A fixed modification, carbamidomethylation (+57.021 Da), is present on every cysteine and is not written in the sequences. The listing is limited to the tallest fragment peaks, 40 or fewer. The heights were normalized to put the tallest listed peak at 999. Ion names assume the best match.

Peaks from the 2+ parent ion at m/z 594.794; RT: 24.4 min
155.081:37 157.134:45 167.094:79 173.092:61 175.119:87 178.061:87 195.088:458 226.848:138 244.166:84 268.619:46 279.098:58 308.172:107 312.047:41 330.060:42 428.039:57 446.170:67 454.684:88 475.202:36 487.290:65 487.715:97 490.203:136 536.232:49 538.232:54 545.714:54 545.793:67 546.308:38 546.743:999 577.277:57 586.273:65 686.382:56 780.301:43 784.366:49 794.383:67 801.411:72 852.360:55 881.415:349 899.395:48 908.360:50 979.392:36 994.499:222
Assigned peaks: 195.088 b2; 881.415 y8; 994.499 y9; 308.172 b3; 175.119 y1; 167.094 a2; 794.383 y7
Putative IDs:
* GHISCLTTSGR (probable, 90%)
Calculated mass: 1187.5717 Da; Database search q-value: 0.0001; Precursor neutral mass: 1187.573 Da; Order not fixed by the main ion series: G1-H2, C5-G10

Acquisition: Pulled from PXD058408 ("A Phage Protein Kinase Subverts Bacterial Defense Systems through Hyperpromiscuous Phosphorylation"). Sample species: Escherichia coli. Conditions of this sample: material: cells. The sample was digested using trypsin. The fragments were produced by HCD.